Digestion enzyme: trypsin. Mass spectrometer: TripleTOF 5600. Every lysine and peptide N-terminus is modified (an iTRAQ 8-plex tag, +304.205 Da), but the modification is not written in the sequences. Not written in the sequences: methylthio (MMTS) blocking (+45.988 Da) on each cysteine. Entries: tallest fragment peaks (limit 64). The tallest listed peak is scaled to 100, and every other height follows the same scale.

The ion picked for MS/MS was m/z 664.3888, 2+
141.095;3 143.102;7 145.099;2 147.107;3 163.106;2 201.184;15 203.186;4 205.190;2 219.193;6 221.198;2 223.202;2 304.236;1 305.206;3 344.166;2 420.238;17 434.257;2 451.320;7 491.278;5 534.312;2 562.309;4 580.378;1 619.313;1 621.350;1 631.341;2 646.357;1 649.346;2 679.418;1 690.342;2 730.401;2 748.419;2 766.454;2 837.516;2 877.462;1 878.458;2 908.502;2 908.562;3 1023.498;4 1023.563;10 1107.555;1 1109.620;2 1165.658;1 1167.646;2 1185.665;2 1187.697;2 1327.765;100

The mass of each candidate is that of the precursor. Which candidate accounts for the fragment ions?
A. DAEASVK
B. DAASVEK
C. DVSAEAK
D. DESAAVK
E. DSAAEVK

Option B: DAASVEK.

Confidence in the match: 0.99
Ion assignments:
mz,ion
420.238,b1+
451.320,y1+
491.278,b2+
534.312,a3+
562.309,b3+
621.350,a4+
631.341,b4-H2O+
649.346,b4+
679.418,y3+
730.401,b5-H2O+
748.419,b5+
766.454,y4+
877.462,b6+
1327.765,precursor+